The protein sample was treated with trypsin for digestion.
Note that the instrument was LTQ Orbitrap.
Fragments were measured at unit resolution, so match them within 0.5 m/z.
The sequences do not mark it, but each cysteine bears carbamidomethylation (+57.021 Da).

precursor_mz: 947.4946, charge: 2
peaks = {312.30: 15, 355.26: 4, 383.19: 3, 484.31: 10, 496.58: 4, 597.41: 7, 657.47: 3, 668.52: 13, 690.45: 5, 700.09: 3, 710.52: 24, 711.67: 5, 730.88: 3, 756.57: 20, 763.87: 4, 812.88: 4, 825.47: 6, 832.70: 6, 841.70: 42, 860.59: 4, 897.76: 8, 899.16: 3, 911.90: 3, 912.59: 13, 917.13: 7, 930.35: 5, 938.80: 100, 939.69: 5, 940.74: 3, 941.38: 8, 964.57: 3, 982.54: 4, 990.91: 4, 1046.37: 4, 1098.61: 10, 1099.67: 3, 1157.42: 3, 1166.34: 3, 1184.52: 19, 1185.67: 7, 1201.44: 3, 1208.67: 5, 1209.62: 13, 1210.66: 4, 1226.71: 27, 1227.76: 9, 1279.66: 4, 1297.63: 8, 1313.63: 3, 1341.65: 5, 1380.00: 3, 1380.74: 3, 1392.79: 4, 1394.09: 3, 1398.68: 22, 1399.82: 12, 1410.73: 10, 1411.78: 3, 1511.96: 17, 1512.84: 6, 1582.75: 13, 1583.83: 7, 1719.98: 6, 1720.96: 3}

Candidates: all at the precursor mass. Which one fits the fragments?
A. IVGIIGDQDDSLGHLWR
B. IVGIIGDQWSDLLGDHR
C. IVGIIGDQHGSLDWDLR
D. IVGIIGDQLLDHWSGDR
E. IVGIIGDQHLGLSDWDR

B
Matched ions (b and y): 16 for A, 25 for B, 15 for C, 15 for D and 15 for E.

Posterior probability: 99%
Annotation: 938.80 prec-H2O++; 841.70 y15++; 1226.71 y10+; 710.52 y6+; 1398.68 y12+; 756.57 y13++; 1184.52 b11+; 1511.96 y13+; 312.30 y2+; 1209.62 y10-NH3+; 1582.75 b15+; 912.59 y8+; 668.52 b7+; 1399.82 y12+ 13C; 484.31 y4+; 1410.73 b13+; 1098.61 y9+; 1227.76 y10+ 13C; 1297.63 b12+; 1185.67 b11+ 13C; 1583.83 b15+ 13C; 597.41 y5+; 1719.98 b16+; 1512.84 y13+ 13C; 825.47 y7+; 1208.67 y10-H2O+; 711.67 y6+ 13C; 1341.65 y11+; 982.54 b9+; 1392.79 b13-H2O+; 1210.66 y10-NH3+ 13C; 355.26 a4+; 1279.66 b12-H2O+; 496.58 b5+; 1720.96 b16+ 13C; 1411.78 b13+ 13C; 1380.74 y12-H2O+; 700.09 y12++; 1099.67 y9+ 13C; 964.57 b9-H2O+